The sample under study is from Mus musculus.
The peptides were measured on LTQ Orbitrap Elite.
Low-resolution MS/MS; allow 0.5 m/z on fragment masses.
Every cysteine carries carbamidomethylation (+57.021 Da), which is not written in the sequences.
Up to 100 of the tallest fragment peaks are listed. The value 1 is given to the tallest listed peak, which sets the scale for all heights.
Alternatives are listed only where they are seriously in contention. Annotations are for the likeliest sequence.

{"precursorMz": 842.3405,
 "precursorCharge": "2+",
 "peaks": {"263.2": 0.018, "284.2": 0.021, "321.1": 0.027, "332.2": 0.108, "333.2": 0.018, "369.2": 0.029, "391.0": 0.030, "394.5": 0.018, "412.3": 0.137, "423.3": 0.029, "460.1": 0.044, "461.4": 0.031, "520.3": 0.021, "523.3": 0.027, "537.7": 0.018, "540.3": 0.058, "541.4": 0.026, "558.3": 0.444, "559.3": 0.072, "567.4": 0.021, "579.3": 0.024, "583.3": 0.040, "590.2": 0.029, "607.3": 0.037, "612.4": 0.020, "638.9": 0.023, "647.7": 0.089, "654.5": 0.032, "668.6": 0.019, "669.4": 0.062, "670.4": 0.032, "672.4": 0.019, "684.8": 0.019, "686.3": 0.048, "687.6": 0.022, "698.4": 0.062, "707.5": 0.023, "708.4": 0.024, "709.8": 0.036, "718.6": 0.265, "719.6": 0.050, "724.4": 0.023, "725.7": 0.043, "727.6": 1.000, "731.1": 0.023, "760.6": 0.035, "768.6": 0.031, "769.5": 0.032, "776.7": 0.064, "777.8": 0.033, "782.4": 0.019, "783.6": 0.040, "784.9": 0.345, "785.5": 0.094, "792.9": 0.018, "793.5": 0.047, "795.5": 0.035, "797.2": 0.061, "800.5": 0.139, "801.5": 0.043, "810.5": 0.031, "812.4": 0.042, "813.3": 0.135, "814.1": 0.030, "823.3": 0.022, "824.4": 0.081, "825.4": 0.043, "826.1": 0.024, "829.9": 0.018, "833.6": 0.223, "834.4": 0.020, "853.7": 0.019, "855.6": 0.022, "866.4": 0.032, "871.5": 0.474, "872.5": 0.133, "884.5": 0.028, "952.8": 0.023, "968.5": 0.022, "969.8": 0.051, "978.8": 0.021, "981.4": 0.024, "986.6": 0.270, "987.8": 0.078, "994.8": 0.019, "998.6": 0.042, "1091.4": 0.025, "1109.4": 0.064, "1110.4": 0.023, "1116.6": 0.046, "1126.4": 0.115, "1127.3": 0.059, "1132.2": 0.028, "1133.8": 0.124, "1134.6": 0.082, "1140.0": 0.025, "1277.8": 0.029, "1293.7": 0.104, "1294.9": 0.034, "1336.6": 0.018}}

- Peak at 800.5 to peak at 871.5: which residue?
  The difference is 71.0, which corresponds to alanine (A), residue mass 71.0.

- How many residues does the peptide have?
  Number of residues: 14.

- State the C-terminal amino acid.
  Residue: lysine (K).

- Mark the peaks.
  y3 +GKK at 332.2, y4 +E at 461.4, y5 +P at 558.3, y6 +Q at 686.3, y7 +N at 800.5, y8 +A at 871.5, y9 +D at 986.6, y10 +F at 1133.8, y11 +C at 1293.7, y11++ at 647.7, y12++ +C at 727.6, y13++ +D at 784.9, b5 at 698.4, b6 +D at 813.3, b9 +ANQ at 1126.4, y5-H2O at 540.3, y6-NH3 at 669.4, y9-H2O at 968.5, y10-NH3 at 1116.6, y12-H2O++ at 718.6, b7-H2O at 866.4, b8-NH3 at 981.4, b9-NH3 at 1109.4, a4 at 523.3, p-H2O++ at 833.6, y5 isotope at 559.3, y7 isotope at 801.5, b6 isotope at 814.1, y8 isotope at 872.5, y9 isotope at 987.8, b9-NH3 isotope at 1110.4, b9 isotope at 1127.3, y10 isotope at 1134.6, y11 isotope at 1294.9

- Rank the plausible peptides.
  DDCCFDANQPEGKK, confident, 99%

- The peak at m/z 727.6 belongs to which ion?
  m/z 727.6 represents y12++, namely the last 12 residues (CCFDANQPEGKK), charge 2+.

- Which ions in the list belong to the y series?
  y3, y4, y5, y6, y7, y8, y9, y10, y11, y12 and y13.

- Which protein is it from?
  Disintegrin and metalloproteinase domain-containing protein 10 (Adam10, O35598), residues 482 to 495.